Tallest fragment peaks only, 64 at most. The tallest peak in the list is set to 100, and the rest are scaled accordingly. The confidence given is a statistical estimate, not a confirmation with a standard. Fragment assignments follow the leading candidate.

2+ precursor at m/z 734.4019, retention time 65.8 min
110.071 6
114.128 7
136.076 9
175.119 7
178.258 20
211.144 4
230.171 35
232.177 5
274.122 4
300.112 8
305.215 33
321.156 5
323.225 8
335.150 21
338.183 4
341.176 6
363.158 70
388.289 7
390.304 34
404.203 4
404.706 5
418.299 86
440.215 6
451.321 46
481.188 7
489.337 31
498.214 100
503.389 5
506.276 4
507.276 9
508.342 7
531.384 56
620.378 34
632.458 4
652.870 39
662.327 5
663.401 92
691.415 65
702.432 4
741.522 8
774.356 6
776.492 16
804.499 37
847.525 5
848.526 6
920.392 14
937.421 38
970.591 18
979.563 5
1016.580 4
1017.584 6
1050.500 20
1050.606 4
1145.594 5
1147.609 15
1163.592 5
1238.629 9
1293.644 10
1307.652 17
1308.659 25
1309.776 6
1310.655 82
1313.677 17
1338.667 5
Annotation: y2 +RY (338.183) | y3 +C(cam) (498.214) | y7 (937.421) | y8 +L (1050.500) | b1 +(tmtpro)-L (418.299) | b2 +L (531.384) | b4 +PL (741.522) | b6 +ND (970.591) | y2-NH3 (321.156) | y3-NH3 (481.188) | y7-NH3 (920.392) | a1 (390.304) | a2 (503.389) | int(PLND) (440.215) | Imm-Y (136.076) | whole tag (305.215)
Call: (tmtpro)-LLPLNDC(cam)RY
Confidence in the match: 98%
Modifications: a TMTpro tag on the N-terminus and carbamidomethylation on C7; Elemental formula: C59[13C]7H107N15[15N]2O18S; Monoisotopic mass: 1466.7876 Da; Precursor error: +1.1 ppm; Explained intensity: 34%; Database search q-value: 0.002; Source protein: Cofilin-2 (Cfl2, P45591); Organism: Mus musculus; Measured neutral mass: 1466.789 Da; Peptide ends: one end was not made by the enzyme

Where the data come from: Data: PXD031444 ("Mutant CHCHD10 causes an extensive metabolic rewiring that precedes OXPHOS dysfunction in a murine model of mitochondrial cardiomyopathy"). Taxon: Mus musculus. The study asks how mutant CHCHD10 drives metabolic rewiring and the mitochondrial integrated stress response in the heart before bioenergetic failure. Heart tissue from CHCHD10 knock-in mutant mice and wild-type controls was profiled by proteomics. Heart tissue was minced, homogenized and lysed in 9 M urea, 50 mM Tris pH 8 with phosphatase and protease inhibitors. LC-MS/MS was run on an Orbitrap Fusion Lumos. The sample: material: heart. The digesting enzyme was trypsin. Spectra from Orbitrap Fusion Lumos, fragmentation method HCD.